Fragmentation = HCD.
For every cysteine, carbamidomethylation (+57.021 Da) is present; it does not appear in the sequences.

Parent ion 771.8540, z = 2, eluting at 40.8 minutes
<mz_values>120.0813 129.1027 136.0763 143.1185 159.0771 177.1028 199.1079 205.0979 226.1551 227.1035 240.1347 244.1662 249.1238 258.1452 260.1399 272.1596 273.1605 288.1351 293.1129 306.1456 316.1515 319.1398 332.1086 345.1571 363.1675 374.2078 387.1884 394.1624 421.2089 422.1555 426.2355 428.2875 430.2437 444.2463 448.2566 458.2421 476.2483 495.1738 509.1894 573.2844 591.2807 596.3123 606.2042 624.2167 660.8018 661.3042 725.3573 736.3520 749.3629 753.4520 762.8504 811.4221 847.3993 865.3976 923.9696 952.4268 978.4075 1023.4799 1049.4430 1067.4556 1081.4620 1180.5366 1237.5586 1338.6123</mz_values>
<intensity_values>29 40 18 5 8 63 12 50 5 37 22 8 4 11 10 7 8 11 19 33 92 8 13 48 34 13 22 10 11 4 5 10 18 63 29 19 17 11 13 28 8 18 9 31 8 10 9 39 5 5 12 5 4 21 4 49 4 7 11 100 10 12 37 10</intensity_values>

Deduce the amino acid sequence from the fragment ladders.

For the precursor at m/z 771.8540 in charge state 2+, the neutral mass is 1541.693 Da.

y ions read from the C-terminal end; the starting point is water plus a proton (19.018):
y? 316.1515: +297.1337 = residues left unassigned
y? 444.2463: +128.0948 = K
y? 573.2844: +129.0381 = E
y? 736.3520: +163.0676 = Y
y? 865.3976: +129.0456 = E
y? 952.4268: +87.0292 = S
y? 1067.4556: +115.0288 = D
y? 1180.5366: +113.0810 = L/I
y? 1237.5586: +57.0220 = G
y? 1338.6123: +101.0537 = T
The whole peptide (MH+) lies 204.09 above the last y ion, matching maybe F + G; order not shown

b series (read from the N-terminus; start 1.007, a proton):
b2 205.0979: +204.0906 = maybe F + G; order not shown
b3 306.1456: +101.0477 = T
b4 363.1675: +57.0219 = G
b5 476.2483: +113.0808 = L/I
b6 591.2807: +115.0324 = D

Sequence with mass gaps: (204.0906 Da)TGLDSEYEK(297.1337 Da). Leu and Ile weigh the same, so both are written L.

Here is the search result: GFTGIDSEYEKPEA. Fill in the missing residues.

Gap 204.0906 -> GF (204.090)
Gap 297.1337 -> PEA (297.132)
The peptide's calculated mass is 1541.689 Da.

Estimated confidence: very high, 99%
Peak identities: 120.08 imm. F, 136.08 imm. Y, 159.08 TG internal, 177.10 a2, 199.11 PE-28 internal, 205.10 b2, 226.16 KP internal, 227.10 PE internal, 240.13 EK-18 internal, 249.12 FT internal, 258.15 EK internal, 272.16 TGI internal, 288.14 b3-18, 293.11 EY internal, 306.15 b3, 316.15 y3, 332.11 DSE internal, 345.16 b4-18, 363.17 b4, 387.19 TGID internal, 421.21 YEK internal, 422.16 EYE internal, 426.24 y4-18, 444.25 y4, 448.26 a5, 458.24 b5-18, 476.25 b5, 495.17 DSEY internal, 509.19 SEYE internal, 573.28 y5, 591.28 b6, 660.80 y12-18^2, 661.30 y12-18^2 isotope, 736.35 y6, 762.85 p-18^2, 865.40 y7, 952.43 y8, 1049.44 y9-18, 1067.46 y9, 1081.46 b10-18, 1180.54 y10, 1237.56 y11, 1338.61 y12